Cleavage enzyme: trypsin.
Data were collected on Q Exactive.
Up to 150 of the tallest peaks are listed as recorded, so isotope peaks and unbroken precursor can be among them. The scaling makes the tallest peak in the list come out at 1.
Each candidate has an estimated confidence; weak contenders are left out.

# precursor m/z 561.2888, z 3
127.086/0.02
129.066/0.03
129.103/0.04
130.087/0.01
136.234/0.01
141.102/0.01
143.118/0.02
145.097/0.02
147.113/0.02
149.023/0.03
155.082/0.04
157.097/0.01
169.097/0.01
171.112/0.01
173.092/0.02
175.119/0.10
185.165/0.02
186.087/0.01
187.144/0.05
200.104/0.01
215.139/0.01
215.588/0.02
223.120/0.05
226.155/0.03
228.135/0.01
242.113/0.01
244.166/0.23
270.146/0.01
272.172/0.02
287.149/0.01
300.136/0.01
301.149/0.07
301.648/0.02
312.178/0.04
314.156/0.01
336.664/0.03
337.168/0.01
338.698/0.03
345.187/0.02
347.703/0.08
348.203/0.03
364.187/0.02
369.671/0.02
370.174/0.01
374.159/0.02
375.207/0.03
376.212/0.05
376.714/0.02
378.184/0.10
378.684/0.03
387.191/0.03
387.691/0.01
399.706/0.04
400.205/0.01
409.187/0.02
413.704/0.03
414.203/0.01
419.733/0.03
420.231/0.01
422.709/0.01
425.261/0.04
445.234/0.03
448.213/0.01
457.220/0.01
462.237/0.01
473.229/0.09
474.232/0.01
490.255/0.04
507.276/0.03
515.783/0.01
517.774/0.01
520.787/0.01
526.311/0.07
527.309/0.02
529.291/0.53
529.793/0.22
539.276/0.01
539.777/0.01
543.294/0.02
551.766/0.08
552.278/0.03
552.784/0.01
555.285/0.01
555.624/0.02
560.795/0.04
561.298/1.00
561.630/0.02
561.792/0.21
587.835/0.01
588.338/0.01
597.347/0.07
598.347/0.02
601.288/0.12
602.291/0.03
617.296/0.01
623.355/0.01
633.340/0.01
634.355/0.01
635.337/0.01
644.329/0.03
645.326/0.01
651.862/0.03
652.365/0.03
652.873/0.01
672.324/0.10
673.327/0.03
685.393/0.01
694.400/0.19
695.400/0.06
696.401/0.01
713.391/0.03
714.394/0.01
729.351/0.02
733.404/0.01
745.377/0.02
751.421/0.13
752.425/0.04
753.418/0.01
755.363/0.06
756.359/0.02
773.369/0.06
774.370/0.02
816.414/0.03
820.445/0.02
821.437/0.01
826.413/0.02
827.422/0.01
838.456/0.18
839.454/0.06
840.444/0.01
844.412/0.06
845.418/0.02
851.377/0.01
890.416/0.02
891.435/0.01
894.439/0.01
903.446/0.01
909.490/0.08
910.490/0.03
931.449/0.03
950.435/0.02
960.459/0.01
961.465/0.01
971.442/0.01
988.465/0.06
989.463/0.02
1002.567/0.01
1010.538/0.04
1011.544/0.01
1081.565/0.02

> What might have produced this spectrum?
RGC[Carbamidomethyl]VQATASGPATLHR
Chance of being right: 99%
Alternative assignments: -

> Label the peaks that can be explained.
internal GP-28 127.09, internal PA-28 141.10, internal AT-28 145.10, internal GP 155.08, internal PA 169.10, internal AT 173.09, y1 175.12, internal TL-28 187.14, internal QA 200.10, internal TL 215.14, internal VQ 228.14, internal SGP 242.11, internal PAT 270.15, b5(2+) 301.15, b5(2+) M+1 301.65, y2 312.18, b6(2+) 336.66, b6(2+) M+1 337.17, y6-18(2+) 338.70, y6(2+) 347.70, y6(2+) M+1 348.20, b3 374.16, y7(2+) 376.21, y7(2+) M+1 376.71, b7-18(2+) 378.18, b7-18(2+) M+1 378.68, b7(2+) 387.19, b7(2+) M+1 387.69, b8-18(2+) 413.70, b8-18(2+) M+1 414.20, y8(2+) 419.73, y8(2+) M+1 420.23, b8(2+) 422.71, y3 425.26, a4 445.23, b9-18(2+) 457.22, b4 473.23, b4 M+1 474.23, y4 526.31, precursor-18(3+) 555.29, y5 597.35, y5 M+1 598.35, b5 601.29, b5 M+1 602.29, a6 644.33, a6 M+1 645.33, b6 672.32, b6 M+1 673.33, y6 694.40, y6 M+1 695.40, y6 M+2 696.40, y7-18 733.40, b15-18(2+) 745.38, y7 751.42, y7 M+1 752.43, b7-18 755.36, b7 773.37, b7 M+1 774.37, a8 816.41, y8-18 820.45, y8 838.46, y8 M+1 839.45, b8 844.41, b8 M+1 845.42, a9 903.45, y9 909.49, y9 M+1 910.49, b9 931.45, b10-17 971.44, b10 988.47, b10 M+1 989.46, y10 1010.54, y10 M+1 1011.54, y11 1081.57

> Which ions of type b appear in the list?
b3, b4, b5, b6, b7, b8, b9 and b10.

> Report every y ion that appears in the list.
y1, y2, y3, y4, y5, y6, y7, y8, y9, y10 and y11.

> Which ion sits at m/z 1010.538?
The ion y10 accounts for m/z 1010.538: the last 10 residues (TASGPATLHR), charge 1+.